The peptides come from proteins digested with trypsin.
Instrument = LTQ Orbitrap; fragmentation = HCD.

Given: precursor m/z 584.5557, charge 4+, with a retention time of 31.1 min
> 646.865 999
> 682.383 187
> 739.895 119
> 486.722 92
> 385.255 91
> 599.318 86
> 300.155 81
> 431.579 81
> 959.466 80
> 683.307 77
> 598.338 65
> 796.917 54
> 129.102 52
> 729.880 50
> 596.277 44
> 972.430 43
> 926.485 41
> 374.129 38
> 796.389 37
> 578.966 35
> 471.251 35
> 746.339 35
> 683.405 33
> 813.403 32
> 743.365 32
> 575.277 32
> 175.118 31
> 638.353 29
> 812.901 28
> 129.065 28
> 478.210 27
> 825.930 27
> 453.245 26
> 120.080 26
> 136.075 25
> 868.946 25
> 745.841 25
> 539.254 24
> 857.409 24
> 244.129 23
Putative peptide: AGDKVQSGNDAPIRPGNC(cam)LPLR
P(correct): 0.99
Modifications: carbamidomethylation on C18
Precursor error: +3.2 ppm
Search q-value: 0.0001
Residues the ladder does not order: A1-G2, D3-V5, S7-G8, I13-R14, P15-L19, P20-L21
Peak identities: b2 = 129.065, y1 = 175.118, int(DK) = 244.129, int(SGND) = 374.129, y3 = 385.255, y11^3+ = 431.579, b5-18 = 453.245, b5 = 471.251, b10-17^2+ = 478.210, b10^2+ = 486.722, y10^2+ = 598.338, b6 = 599.318, y11-17^2+ = 638.353, y11^2+ = 646.865, y12^2+ = 682.383, y13^2+ = 739.895, b8 = 743.365, y14^2+ = 796.917, b9 = 857.409, y16^2+ = 868.946, y8 = 926.485, b10 = 972.430